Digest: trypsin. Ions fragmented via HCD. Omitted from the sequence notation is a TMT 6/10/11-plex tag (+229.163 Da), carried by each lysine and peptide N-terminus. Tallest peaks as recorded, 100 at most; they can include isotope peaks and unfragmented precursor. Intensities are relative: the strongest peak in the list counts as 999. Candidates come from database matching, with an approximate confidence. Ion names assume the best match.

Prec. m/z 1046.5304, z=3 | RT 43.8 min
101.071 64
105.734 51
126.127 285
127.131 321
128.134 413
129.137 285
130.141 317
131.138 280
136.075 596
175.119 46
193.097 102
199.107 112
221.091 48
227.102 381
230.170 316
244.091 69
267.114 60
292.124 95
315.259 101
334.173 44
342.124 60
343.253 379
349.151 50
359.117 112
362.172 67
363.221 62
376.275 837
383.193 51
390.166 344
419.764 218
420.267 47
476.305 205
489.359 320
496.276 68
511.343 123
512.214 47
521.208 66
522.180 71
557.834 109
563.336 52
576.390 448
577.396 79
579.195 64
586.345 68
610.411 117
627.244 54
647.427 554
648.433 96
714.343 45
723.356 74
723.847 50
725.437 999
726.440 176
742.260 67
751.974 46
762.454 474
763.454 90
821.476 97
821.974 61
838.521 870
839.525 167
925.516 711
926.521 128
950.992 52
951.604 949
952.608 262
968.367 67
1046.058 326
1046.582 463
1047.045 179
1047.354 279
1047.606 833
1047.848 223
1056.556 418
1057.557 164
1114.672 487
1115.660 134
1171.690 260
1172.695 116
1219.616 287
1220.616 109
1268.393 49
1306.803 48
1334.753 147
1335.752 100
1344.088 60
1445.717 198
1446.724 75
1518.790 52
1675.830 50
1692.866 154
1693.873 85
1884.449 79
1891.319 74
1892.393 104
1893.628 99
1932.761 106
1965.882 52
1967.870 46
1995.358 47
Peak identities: 376.275: y1 +K | 489.359: y2 +I | 576.390: y3 +S | 647.427: y4 +A | 762.454: y5 +D | 925.516: y6 +Y | 1056.556: y7 +M | 1219.616: y8 +Y | 1445.717: y10 +PE | 723.356: y10(2+) | 343.253: b1 +L | 511.343: b3 +PA | 610.411: b4 +V | 725.437: b5 +D | 838.521: b6 +I | 951.604: b7 +I | 1114.672: b8 +Y | 1171.690: b9 +G | 1334.753: b10 +Y | 1692.866: b13 +QDD | 1675.830: b13-NH3 | 315.259: a1 | 193.097: int. YG-CO | 199.107: int. PE-CO | 221.091: int. YG | 227.102: int. PE | 244.091: int. QD | 334.173: int. IYG | 349.151: int. GYQ | 359.117: int. QDD | 383.193: int. PAVD | 390.166: int. PEY | 496.276: int. PAVDI | 512.214: int. YGYQ | 521.208: int. PEYM | 522.180: int. YQDD | 101.071: Imm-Q | 136.075: Imm-Y | 230.170: tag ion | 126.127: reporter | 127.131: reporter | 128.134: reporter | 129.137: reporter | 130.141: reporter | 131.138: reporter | 577.396: y3 M+1 | 648.433: y4 M+1 | 726.440: b5 M+1 | 763.454: y5 M+1 | 839.525: b6 M+1 | 926.521: y6 M+1 | 952.608: b7 M+1 | 1057.557: y7 M+1 | 1172.695: b9 M+1 | 1220.616: y8 M+1 | 1335.752: b10 M+1 | 1446.724: y10 M+1 | 1693.873: b13 M+1
Match: LPAVDIIYGYQDDPEYMYDASIK (confidence 90%)
Modifications: only the fixed ones; Formula: C139[13C]8H219N27[15N]2O44S; Mass error: -0.9 ppm; Matched intensity: 75%; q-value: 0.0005; Precursor neutral mass: 3136.569 Da; Stretches of unproven order: P2-A3, Q11-D13, P14-E15